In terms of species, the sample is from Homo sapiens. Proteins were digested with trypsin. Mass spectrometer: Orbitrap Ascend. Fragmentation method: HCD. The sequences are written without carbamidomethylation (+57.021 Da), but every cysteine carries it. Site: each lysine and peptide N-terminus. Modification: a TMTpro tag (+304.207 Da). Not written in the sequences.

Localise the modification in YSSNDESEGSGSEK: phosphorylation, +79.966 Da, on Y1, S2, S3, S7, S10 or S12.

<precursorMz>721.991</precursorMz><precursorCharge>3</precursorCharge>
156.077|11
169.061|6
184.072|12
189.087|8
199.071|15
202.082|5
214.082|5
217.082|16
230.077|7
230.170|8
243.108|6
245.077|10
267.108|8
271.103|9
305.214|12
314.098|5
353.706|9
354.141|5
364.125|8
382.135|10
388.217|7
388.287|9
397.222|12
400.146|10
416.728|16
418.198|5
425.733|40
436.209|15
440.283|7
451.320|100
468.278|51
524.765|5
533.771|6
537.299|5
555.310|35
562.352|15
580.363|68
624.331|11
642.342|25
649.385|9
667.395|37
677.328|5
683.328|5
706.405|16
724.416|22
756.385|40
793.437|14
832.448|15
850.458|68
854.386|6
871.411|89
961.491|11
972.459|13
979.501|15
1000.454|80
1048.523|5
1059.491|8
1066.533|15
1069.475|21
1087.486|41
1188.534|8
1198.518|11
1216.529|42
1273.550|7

A fit to y3 at 667.395 and y4 at 724.416 is obtained with S10 and not with S12. Localization to S10 is in line with b7 at 1087.486, b8 at 1216.529 and b9 at 1273.550; localization to S7 is not. On the basis of b5 at 871.411, b6 at 1000.454 and b8 at 1216.529, the site that fits is S10, not S3. It sits on S10: YSSNDESEGS[+79.9663]GSEK.

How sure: 90%
Other candidates: YSSNDESEGSGS[+79.9663]EK, probability 5%
Interpreted peaks (top candidate):
451.320 → y1
580.363 → y2
667.395 → y3
724.416 → y4
468.278 → b1
555.310 → b2
642.342 → b3
756.385 → b4
871.411 → b5
1000.454 → b6
1087.486 → b7
1216.529 → b8
1273.550 → b9
562.352 → y2-H2O
649.385 → y3-H2O
706.405 → y4-H2O
353.706 → y4-H2O++
793.437 → y5-H3PO4
397.222 → y5-H3PO4++
850.458 → y6-H3PO4
425.733 → y6-H3PO4++
979.501 → y7-H3PO4
1066.533 → y8-H3PO4
533.771 → y8-H3PO4++
537.299 → b2-H2O
624.331 → b3-H2O
854.386 → b5-NH3
1069.475 → b7-H2O
1198.518 → b8-H2O
440.283 → a1
972.459 → a6
1059.491 → a7
1188.534 → a8
184.072 → int SN-H2O
189.087 → int ES-CO
199.071 → int ES-H2O
202.082 → int SN
217.082 → int ES
230.077 → int ND
245.077 → int DE
305.214 → whole tag